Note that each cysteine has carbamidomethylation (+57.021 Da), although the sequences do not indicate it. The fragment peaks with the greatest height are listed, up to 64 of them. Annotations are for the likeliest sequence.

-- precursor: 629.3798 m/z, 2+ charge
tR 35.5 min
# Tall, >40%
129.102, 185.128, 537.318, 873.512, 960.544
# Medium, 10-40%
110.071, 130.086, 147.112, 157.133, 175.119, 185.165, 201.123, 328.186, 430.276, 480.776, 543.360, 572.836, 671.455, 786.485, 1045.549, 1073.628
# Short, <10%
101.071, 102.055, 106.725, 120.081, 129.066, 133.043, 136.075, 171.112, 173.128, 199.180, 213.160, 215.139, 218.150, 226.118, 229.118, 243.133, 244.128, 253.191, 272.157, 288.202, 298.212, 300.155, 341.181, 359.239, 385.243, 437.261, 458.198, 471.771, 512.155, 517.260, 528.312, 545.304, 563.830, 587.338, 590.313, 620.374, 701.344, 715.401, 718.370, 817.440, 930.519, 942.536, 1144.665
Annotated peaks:
175.119 → y1
288.202 → y2
359.239 → y3
430.276 → y4
543.360 → y5
671.455 → y6
786.485 → y7
873.512 → y8
437.261 → y8^2
960.544 → y9
480.776 → y9^2
1073.628 → y10
537.318 → y10^2
1144.665 → y11
572.836 → y11^2
185.128 → b2
298.212 → b3
385.243 → b4
715.401 → b7
942.536 → y9-18
471.771 → y9-18^2
528.312 → y10-18^2
563.830 → y11-18^2
157.133 → a2
620.374 → precursor-18^2
173.128 → LS-28 internal
201.123 → LS internal
244.128 → DK internal
272.157 → ALS internal
Call: LALSSDKIAALR
Conf.: 99%
Formula: C55H100N16O17
Calculated mass: 1256.7452 Da
Explained intensity: 71%
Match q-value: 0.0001
Measured neutral mass: 1256.745 Da
Stretches of unproven order: none

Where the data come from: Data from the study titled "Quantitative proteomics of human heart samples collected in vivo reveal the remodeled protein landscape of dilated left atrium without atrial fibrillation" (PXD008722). The biological source of the sample is Homo sapiens. Recorded for this sample: material: right atrium biopsy; clinical group: mitral valve regurgitation; fraction: 3. The peptides result from digestion with trypsin. The fragmentation method was HCD, and the measurements were made on Q Exactive.